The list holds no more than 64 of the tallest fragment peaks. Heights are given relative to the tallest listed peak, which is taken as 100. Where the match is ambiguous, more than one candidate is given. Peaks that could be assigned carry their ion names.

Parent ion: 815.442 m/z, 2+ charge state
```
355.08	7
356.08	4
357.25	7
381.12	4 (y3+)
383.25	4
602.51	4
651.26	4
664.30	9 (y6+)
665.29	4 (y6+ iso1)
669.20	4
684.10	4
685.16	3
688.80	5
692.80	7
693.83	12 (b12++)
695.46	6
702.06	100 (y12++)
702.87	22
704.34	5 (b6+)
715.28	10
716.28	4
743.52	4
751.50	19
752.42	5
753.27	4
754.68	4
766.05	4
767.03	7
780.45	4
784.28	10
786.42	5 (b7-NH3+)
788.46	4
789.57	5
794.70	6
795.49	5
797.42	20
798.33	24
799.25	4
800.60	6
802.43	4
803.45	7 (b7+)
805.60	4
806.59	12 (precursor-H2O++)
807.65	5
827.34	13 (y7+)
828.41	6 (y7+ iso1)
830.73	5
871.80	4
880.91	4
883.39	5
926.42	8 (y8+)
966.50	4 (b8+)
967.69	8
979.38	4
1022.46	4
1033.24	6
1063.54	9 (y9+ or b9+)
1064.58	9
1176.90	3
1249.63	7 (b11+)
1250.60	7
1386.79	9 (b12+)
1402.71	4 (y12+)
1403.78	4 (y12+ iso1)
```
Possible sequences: {"VKPEIHVYPADHPK": 0.99}
Elemental formula: C76H116N20O20; Monoisotopic mass: 1628.8675 Da; Bond coverage: 6 of 13; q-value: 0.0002; Measured neutral mass: 1628.869 Da; Residues whose order the peaks leave open: V1-K2, P3-H6, P9-D11, P13-K14

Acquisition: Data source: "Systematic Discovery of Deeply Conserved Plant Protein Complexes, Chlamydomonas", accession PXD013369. Sample species: Chlamydomonas reinhardtii. Sample details: run type: fraction series; strain: UTEX 2337 (cell wall-less); material: whole cells; extract: nuclear extract (CelLytic PN kit); method: size exclusion fractionation (BioSep-SEC-s4000), Orbitrap Fusion; fraction: 14. The digestion used trypsin. Expect fragment mass errors of up to 0.5 m/z.